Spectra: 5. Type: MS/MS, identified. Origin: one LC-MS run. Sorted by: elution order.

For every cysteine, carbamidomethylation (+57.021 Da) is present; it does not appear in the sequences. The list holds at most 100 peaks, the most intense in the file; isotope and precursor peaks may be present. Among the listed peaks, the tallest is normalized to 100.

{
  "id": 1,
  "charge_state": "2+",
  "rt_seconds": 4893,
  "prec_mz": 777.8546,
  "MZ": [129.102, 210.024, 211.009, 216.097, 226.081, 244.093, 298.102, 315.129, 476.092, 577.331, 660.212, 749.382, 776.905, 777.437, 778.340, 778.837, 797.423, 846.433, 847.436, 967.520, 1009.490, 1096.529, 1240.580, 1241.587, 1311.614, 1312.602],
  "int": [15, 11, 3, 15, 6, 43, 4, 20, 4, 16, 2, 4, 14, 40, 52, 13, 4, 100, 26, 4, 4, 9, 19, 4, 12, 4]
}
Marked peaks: 129.102 y1-H2O+; 216.097 a2+; 226.081 b2-H2O+; 244.093 b2+; 298.102 b3-NH3+; 315.129 b3+; 749.382 y6+; 846.433 y7+; 847.436 y7+ 13C; 1009.490 y8+; 1096.529 y9+; 1240.580 y11+; 1241.587 y11+ 13C; 1311.614 y12+
Leading candidate: NEAGSSYPPYNVEK (prob. 0.90)
Modified residues: none; Cleavages seen: 6 of 13; Observed mass: 1553.695 Da

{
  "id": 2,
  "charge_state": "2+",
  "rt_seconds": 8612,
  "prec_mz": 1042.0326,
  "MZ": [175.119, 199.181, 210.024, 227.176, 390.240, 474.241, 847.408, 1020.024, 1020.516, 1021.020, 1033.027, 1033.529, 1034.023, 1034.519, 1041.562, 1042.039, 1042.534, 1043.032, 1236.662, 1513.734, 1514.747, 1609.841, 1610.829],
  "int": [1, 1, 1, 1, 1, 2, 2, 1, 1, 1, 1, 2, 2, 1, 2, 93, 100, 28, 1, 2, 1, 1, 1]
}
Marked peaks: 175.119 y1+; 199.181 a2+; 227.176 b2+; 390.240 b3+; 474.241 y4+; 847.408 y7+; 1033.027 parent-H2O++; 1033.529 parent-NH3++; 1034.023 parent-NH3++ 13C; 1034.519 parent-NH3++ 13C2; 1042.039 parent++; 1042.534 parent++ 13C; 1043.032 parent++ 13C2; 1236.662 b10+; 1513.734 y13-NH3+; 1514.747 y13-NH3+ 13C; 1609.841 b13+
Leading candidate: LIYYPTVTREPFENQGR (prob. 0.90)
Modified residues: none; Cleavages seen: 5 of 16; Observed mass: 2082.051 Da

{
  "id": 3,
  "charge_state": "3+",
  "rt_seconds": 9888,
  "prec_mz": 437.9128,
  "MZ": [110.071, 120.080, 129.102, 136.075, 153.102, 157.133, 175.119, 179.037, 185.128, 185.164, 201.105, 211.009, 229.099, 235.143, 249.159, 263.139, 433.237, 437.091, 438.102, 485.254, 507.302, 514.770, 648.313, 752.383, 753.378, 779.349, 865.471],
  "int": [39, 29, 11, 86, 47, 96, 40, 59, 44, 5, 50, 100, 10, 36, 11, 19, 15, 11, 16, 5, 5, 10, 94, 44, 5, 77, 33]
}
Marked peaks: 120.080 Imm-F; 136.075 Imm-Y; 157.133 a2+; 175.119 y1+; 185.128 b2+; 235.143 internal VY-CO; 263.139 internal VY; 433.237 y7++; 507.302 y4+; 514.770 y8++; 752.383 y6+; 865.471 y7+
Leading candidate: ALVYLNMFGKR (prob. 0.99)
Modified residues: none; Cleavages seen: 6 of 10; Observed mass: 1310.717 Da

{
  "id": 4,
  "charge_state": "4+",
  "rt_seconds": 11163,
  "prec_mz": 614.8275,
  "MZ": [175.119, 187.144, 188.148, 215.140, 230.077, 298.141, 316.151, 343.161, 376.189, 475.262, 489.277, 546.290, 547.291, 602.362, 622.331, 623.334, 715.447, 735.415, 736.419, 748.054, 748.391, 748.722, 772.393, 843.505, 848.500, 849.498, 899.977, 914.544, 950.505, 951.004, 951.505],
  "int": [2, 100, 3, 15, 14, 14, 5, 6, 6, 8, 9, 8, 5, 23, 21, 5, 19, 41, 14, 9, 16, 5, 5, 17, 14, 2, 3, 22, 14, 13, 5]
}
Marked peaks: 175.119 y1+; 187.144 a2+; 188.148 a2+ 13C; 215.140 b2+; 230.077 internal ND; 343.161 internal LND; 475.262 y4+; 622.331 y5+; 623.334 y5+ 13C; 735.415 y6+; 736.419 y6+ 13C; 748.054 y20+++; 748.391 y20+++ 13C; 748.722 y20+++ 13C2; 848.500 y7+; 849.498 y7+ 13C; 899.977 y16++; 950.505 y17++; 951.004 y17++ 13C; 951.505 y17++ 13C2
Leading candidate: TLNDLTEEDKALAGHILFTAQR (prob. 0.90)
Modified residues: none; Cleavages seen: 8 of 21; Observed mass: 2455.281 Da
Looks chimeric with: DSIAQILINSR (2+), giving 316.151 b3+; 489.277 y4+; 602.362 y5+; 715.447 y6+; 843.505 y7+; 914.544 y8+

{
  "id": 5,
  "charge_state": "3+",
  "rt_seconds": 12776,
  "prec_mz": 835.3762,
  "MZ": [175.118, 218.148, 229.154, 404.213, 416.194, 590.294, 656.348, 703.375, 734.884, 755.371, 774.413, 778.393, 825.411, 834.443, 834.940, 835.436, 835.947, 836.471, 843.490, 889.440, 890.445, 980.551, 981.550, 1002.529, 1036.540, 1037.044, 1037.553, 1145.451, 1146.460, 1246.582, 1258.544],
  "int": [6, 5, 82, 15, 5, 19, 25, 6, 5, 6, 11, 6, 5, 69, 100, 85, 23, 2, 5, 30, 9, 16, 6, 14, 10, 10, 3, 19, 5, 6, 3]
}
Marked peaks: 218.148 y2+; 404.213 y4+; 416.194 b4+; 590.294 y5+; 703.375 y6+; 755.371 b7+; 774.413 y7+; 889.440 y8+; 890.445 y8+ 13C; 1002.529 y9+; 1145.451 b10+; 1146.460 b10+ 13C; 1246.582 y11+; 1258.544 b11+
Leading candidate: DSGRPIEDCDLDELDALWGEAK (prob. 0.99)
Modified residues: only the fixed ones; Cleavages seen: 11 of 21; Observed mass: 2503.107 Da

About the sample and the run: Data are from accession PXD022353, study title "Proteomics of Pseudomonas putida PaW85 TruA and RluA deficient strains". The origin of the sample is Pseudomonas putida KT2440. Sample conditions: strain: PaW85 (KT2440 isogenic); material: whole cells; genotype: rluA deletion; medium: M9 glucose + casamino acids; time: mid-log phase. The proteins underwent trypsin digestion. Acquired on LTQ Orbitrap XL.